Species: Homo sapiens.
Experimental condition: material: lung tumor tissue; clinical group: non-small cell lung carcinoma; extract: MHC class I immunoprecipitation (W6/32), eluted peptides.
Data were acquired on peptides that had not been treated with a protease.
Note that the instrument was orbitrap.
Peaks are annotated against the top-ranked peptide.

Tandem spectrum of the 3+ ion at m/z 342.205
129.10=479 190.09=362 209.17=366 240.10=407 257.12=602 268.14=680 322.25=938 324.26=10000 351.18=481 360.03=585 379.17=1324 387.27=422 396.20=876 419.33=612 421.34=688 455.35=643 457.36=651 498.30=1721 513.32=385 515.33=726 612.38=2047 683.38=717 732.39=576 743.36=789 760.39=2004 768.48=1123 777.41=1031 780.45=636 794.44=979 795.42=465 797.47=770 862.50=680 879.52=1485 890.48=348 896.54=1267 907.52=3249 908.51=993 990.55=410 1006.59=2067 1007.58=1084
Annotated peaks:
| m/z | ion |
|---|---|
| 387.27 | y3+ +RLV |
| 515.33 | y4+ +Q |
| 612.38 | y5+ +P |
| 768.48 | y6+ +R |
| 896.54 | y7+ +Q |
| 257.12 | b2+ +QQ |
| 794.44 | b6+ |
| 907.52 | b7+ +L |
| 498.30 | y4-NH3+ |
| 879.52 | y7-NH3+ |
| 240.10 | b2-NH3+ |
| 396.20 | b3-NH3+ |
| 777.41 | b6-NH3+ |
Ranked matches:
#1 QQRPQRLV, confident, 99%
Theoretical neutral mass: 1023.5938 Da | Intensity explained: 35% | Organism: Homo sapiens | Observed mass: 1023.593 Da | Stretches of unproven order: none